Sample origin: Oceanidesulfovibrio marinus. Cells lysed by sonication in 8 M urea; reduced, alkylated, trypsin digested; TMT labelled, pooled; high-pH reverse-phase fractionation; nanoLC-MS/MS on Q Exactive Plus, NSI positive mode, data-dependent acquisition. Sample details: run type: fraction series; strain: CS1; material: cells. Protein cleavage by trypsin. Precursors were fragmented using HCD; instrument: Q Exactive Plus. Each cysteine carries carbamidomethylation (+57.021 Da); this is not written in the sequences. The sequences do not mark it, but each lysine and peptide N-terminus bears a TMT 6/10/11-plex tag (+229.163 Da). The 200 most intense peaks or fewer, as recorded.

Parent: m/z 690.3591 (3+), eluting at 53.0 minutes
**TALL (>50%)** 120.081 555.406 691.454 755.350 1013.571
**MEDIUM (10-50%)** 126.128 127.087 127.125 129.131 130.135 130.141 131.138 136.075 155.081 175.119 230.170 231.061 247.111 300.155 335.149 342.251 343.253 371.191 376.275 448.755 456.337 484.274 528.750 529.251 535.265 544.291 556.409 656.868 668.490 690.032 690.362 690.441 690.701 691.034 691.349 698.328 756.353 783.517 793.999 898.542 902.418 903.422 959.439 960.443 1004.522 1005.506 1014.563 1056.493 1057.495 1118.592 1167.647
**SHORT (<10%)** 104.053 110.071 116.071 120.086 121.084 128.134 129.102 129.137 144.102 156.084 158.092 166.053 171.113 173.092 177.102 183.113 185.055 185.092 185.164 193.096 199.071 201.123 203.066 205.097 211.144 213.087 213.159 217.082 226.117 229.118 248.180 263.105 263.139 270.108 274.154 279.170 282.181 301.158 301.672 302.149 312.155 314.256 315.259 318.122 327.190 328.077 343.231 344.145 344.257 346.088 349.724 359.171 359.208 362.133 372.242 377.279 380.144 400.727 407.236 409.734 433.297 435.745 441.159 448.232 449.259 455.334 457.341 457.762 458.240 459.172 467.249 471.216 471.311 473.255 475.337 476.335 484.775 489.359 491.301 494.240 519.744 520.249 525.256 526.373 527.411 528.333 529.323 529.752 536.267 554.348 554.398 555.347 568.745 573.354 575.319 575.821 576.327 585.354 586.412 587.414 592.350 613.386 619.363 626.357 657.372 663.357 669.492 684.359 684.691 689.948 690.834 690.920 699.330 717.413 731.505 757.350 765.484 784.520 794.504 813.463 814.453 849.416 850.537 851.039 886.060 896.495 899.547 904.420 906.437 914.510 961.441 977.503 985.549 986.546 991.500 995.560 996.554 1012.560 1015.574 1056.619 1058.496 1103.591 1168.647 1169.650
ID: ILVIDDDPGFGYSLCR
Reliability: 99%
Next best: none found
Mods: only the fixed ones
Precursor error: +2.5 ppm
Intensity explained: 57%
Bonds covered: 15 of 15
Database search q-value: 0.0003
Residues whose order the peaks leave open: none
Peak labels:
755.350,y6
120.081,immonium F
555.406,b3
1013.571,b7
155.081,int(PG)
456.337,b2
959.439,y8
535.265,y4
230.170,tag ion
528.750,y9^2+
756.353,y6 13C
1056.493,y9
902.418,y7
668.490,b4
136.075,immonium Y
130.141,reporter
343.253,b1
698.328,y5
556.409,b3 13C
175.119,y1
960.443,y8 13C
529.251,y9^2+ 13C
129.131,reporter
898.542,b6
1167.647,b9
126.128,reporter
231.061,int(DD)
1057.495,y9 13C
130.135,reporter
131.138,reporter
127.125,reporter
783.517,b5
335.149,y2
127.087,int(PG-28)
903.422,y7 13C
346.088,int(DDD)
669.492,b4 13C
229.118,int(ID)
318.122,y2-17
448.232,y3
1168.647,b9 13C
757.350,y6 13C2
315.259,a1
128.134,reporter
699.330,y5 13C
302.149,int(PGF)
784.520,b5 13C
457.341,b2 13C
121.084,immonium F 13C
529.752,y9^2+ 13C2
536.267,y4 13C
527.411,a3
899.547,b6 13C
459.172,int(IDDD)
213.087,int(DP)
995.560,b7-18
1058.496,y9 13C2
270.108,int(DPG)
213.159,int(LV)
344.257,b1 13C
961.441,y8 13C2
684.359,precursor-18^3+
684.691,precursor-18^3+ 13C
359.171,int(PGFG)
519.744,y9-18^2+
185.164,int(LV-28)
344.145,int(IDD)
177.102,int(GF-28)
185.092,int(DP-28)
183.113,int(SL-18)
156.084,int(PG) 13C
996.554,b7-18 13C
201.123,int(SL)
471.216,y8-18^2+
129.137,reporter
158.092,y1-17
1169.650,b9 13C2
904.420,y7 13C2
203.066,int(DD-28)
205.097,int(GF)
520.249,y9-18^2+ 13C